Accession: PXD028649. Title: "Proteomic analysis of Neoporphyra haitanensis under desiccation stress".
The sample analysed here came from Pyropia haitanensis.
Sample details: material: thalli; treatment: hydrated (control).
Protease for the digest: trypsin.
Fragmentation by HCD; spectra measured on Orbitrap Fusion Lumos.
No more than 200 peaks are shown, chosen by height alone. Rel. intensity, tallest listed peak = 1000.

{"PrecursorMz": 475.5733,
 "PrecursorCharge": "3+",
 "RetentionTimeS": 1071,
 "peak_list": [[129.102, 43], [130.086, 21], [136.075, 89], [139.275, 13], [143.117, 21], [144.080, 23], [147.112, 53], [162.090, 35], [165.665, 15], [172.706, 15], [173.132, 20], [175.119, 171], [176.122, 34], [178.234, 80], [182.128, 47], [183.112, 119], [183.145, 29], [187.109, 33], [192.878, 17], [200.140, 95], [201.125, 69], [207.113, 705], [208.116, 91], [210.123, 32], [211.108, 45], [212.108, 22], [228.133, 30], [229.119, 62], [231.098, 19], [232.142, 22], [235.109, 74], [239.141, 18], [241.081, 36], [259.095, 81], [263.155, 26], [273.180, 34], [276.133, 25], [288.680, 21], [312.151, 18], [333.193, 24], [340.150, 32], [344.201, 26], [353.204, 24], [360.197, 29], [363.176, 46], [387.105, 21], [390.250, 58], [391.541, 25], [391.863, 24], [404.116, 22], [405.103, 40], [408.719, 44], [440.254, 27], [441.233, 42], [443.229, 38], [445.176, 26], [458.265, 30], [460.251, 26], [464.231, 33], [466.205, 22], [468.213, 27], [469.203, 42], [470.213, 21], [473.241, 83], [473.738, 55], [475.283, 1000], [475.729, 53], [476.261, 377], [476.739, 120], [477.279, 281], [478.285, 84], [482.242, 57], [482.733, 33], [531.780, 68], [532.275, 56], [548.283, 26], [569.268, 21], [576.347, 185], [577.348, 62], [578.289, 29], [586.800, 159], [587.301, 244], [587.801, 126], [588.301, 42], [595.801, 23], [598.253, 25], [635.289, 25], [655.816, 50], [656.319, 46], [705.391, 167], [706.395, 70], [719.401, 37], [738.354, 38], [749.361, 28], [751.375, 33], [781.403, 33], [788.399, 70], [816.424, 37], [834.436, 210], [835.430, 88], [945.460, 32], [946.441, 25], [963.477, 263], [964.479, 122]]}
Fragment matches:
y1 +R	175.119
y3 +SK	390.250
y4 +S	477.279
y4 2+	239.141
y5 +V	576.347
y5 2+	288.680
y6 +E	705.391
y6 2+	353.204
y7 +E	834.436
y8 +E	963.477
y8 2+	482.242
y9 2+ +V	531.780
y10 2+ +Q	595.801
b2 +SF	235.109
y4-NH3	460.251
y7-H2O	816.424
y7-H2O 2+	408.719
y8-H2O	945.460
y8-NH3	946.441
y8-H2O 2+	473.241
y10-H2O 2+	586.800
y10-NH3 2+	587.301
a2	207.113
int(VS)	187.109
int(QV-CO)	200.140
int(VE-CO)	201.125
int(VE-H2O)	211.108
int(QV)	228.133
int(VE)	229.119
int(EE-CO)	231.098
int(EE-H2O)	241.081
int(EE)	259.095
int(FQ)	276.133
y1 isotope	176.122
a2 isotope	208.116
y8-H2O 2+ isotope	473.738
y4 isotope	478.285
y5 isotope	577.348
y10-NH3 2+ isotope	587.801
y10-NH3 2+ 2nd isotope	588.301
y6 isotope	706.395
y8 isotope	964.479
Ranked matches:
1. SFQVEEEVSSKR, probability 0.99
Modified residues: none
Calculated monoisotopic mass: 1423.6943 Da
Intensity explained: 54%
From protein: Uncharacterized protein (I4F81_007518, A0ACC3C4B0)
Position in protein: 371-382
Observed mass: 1423.698 Da